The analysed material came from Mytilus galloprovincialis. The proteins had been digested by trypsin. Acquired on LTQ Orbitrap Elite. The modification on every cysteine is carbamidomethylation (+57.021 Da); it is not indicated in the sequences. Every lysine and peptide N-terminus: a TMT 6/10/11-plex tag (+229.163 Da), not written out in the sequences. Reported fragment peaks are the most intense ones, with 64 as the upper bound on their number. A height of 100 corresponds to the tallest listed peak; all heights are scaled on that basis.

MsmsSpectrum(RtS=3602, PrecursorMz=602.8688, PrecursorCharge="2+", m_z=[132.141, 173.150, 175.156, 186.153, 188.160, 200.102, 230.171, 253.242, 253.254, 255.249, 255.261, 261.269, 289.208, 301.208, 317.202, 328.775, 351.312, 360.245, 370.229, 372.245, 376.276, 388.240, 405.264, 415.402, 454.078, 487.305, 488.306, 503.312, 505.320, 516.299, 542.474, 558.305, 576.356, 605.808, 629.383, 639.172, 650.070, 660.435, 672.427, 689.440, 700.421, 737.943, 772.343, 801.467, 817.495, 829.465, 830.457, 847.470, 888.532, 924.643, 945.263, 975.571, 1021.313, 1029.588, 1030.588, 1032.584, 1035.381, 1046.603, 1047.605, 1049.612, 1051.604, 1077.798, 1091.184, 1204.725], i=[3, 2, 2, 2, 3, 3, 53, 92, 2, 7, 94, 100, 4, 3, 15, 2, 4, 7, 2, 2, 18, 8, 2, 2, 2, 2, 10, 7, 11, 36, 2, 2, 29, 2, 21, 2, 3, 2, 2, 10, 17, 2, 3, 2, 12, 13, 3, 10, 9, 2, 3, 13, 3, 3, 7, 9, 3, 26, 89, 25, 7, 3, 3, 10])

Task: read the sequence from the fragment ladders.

The precursor has m/z 602.8688 and charge 2+, which gives a neutral mass of 1203.723 Da.

Stepping through the y ions from the C-terminus, beginning from water plus a proton (19.018):
y1 376.276: +357.258 = K(+229.16)
y2 505.320: +129.044 = E
y3 576.356: +71.036 = A
y4 689.440: +113.084 = L/I
y5 817.495: +128.055 = Q
y6 888.532: +71.037 = A
Intact peptide (MH+) less the final y ion: 316.20 = S with the terminal +229.16

b ladder (N-terminus first), start = proton (1.007):
b1 317.202: +316.195 = S with the terminal +229.16
b2 388.240: +71.038 = A
b3 516.299: +128.059 = Q
b4 629.383: +113.084 = L/I
b5 700.421: +71.038 = A
b6 829.465: +129.044 = E
What is left from the last b ion to MH+ less water: 357.25 = K(+229.16)

Peptide: SAQIAEK | calculated mass: 1203.723 Da. The ladders do not distinguish L from I.

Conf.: 0.99
Fragment matches: {"230.171": "cleaved tag", "516.299": "b3", "576.356": "y3", "629.383": "b4", "376.276": "y1", "700.421": "b5", "317.202": "b1", "829.465": "b6", "817.495": "y5", "505.320": "y2", "689.440": "y4", "1204.725": "prec", "488.306": "a3", "888.532": "y6", "388.240": "b2", "360.245": "a2", "289.208": "a1", "801.467": "a6", "672.427": "a5", "370.229": "b2-H2O", "487.305": "y2-H2O"}